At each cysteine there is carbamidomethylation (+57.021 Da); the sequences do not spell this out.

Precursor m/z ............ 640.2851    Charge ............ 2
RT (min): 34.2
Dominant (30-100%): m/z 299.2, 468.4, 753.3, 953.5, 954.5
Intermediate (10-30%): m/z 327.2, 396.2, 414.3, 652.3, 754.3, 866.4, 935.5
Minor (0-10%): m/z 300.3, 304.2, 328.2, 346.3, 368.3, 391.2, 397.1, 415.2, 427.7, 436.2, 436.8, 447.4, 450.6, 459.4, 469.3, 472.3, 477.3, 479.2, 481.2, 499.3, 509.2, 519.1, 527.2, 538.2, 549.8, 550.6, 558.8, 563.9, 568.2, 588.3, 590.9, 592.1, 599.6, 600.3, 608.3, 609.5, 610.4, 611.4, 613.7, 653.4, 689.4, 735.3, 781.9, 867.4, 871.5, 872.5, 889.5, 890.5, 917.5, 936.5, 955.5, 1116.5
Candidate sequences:
1. YYSLTNM[Oxidation]SER, probability 0.99
PTMs: oxidation on M7 | Monoisotopic mass: 1278.5551 Da | Precursor mass error: +0.5 ppm | Bonds covered: 8 of 9 | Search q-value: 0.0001 | Measured neutral mass: 1278.556 Da | Residues whose order the peaks leave open: E9-R10
Explained peaks:
- a2, 299.2
- y2, 304.2
- b2, 327.2
- y3, 391.2
- b3-H2O, 396.2
- b3-H2O 13C, 397.1
- b3, 414.3
- b3 13C, 415.2
- y8-H2O++, 468.4
- y8++, 477.3
- a4, 499.3
- b4, 527.2
- y4, 538.2
- y9++, 558.8
- a5, 600.3
- b5-H2O, 610.4
- b5-H2O 13C, 611.4
- y5, 652.3
- y5 13C, 653.4
- y6-H2O, 735.3
- y6, 753.3
- y6 13C, 754.3
- y7, 866.4
- y7 13C, 867.4
- b7, 889.5
- b7 13C, 890.5
- y8-H2O, 935.5
- y8, 953.5
- y8 13C, 954.5

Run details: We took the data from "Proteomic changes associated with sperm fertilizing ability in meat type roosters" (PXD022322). The sample was sourced from Gallus gallus. Sample details: material: spermatozoa. Digestion: trypsin. These spectra were measured on LTQ Orbitrap Velos. Fragment m/z values are accurate only to about 0.5.